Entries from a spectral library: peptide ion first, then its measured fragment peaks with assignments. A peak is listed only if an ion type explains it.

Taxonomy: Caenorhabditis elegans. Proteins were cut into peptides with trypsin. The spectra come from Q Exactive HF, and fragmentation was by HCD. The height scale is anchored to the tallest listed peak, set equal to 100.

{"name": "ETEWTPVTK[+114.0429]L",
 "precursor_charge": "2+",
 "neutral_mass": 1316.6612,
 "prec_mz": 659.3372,
 "ms2": {"102.055": [32, "a1"],"159.092": [48, "imm W"],"203.103": [17, "a2"],"213.087": [31, "b2-H2O"],"231.098": [19, "b2"],"342.129": [26, "b3-H2O"],"360.140": [17, "b3"],"374.240": [50, "y2"],"475.288": [58, "y3"],"540.314": [23, "int PVTK[+114.0429]"],"629.257": [23, "b5-H2O"],"671.409": [100, "y5"],"772.457": [28, "y6"]}}
P(correct): 99%

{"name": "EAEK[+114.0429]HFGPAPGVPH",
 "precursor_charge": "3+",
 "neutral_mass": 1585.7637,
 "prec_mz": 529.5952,
 "ms2": {"110.072": [19, "imm H"],"120.081": [20, "imm F"],"141.102": [7, "int PA-CO"],"155.082": [17, "int GP"],"156.077": [32, "y1"],"169.097": [7, "int PA"],"173.092": [13, "a2"],"183.076": [10, "b2-H2O"],"201.087": [6, "b2"],"235.119": [39, "y2-H2O"],"253.129": [100, "y2"],"253.640": [26, "y5 2+"],"337.685": [6, "y7 2+"],"409.219": [6, "y4"],"506.272": [52, "y5"],"577.310": [5, "y6"],"609.286": [4, "b11-H2O 2+"],"691.317": [6, "b5-H2O"],"731.384": [6, "y8"],"838.384": [6, "b6-H2O"],"895.405": [7, "b7-H2O"],"1063.495": [5, "b9-H2O"]}}
P(correct): 99%

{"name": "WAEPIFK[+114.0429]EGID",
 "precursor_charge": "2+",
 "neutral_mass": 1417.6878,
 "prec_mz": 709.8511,
 "ms2": {"102.055": [16, "imm E"],"120.081": [50, "imm F"],"134.045": [11, "y1"],"143.118": [23, "int GI-CO"],"159.092": [85, "imm W"],"171.113": [19, "int GI"],"183.149": [15, "int PI-CO"],"211.144": [17, "int PI"],"230.129": [67, "a2"],"247.129": [11, "y2"],"258.124": [100, "b2"],"372.188": [12, "int K[+114.0429]E"],"387.166": [46, "b3"],"519.256": [11, "int FK[+114.0429]E"],"542.295": [19, "int K[+114.0429]EGI"],"600.351": [22, "int PIFK[+114.0429]"],"675.331": [21, "y5"],"729.394": [33, "int PIFK[+114.0429]E"],"786.415": [14, "int PIFK[+114.0429]EG"],"822.399": [21, "y6"],"1032.537": [47, "y8"]}}
P(correct): 99%

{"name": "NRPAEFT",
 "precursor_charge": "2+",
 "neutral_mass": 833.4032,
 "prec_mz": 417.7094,
 "ms2": {"70.066": [12, "imm P"],"74.061": [25, "imm T"],"84.045": [6, "imm E-H2O"],"87.056": [3, "a1"],"102.055": [22, "y1-H2O"],"120.066": [73, "y1"],"120.081": [100, "imm F"],"169.097": [4, "int PA"],"249.123": [12, "y2-H2O"],"254.125": [13, "b2-NH3"],"267.134": [14, "y2"],"271.151": [16, "b2"],"298.140": [6, "int PAE"],"408.703": [11, "parent-H2O 2+"],"411.248": [3, "a4"],"439.241": [10, "b4"],"540.289": [15, "a5"],"568.284": [73, "b5"],"687.357": [16, "a6"],"715.352": [18, "b6"]}}
P(correct): 90%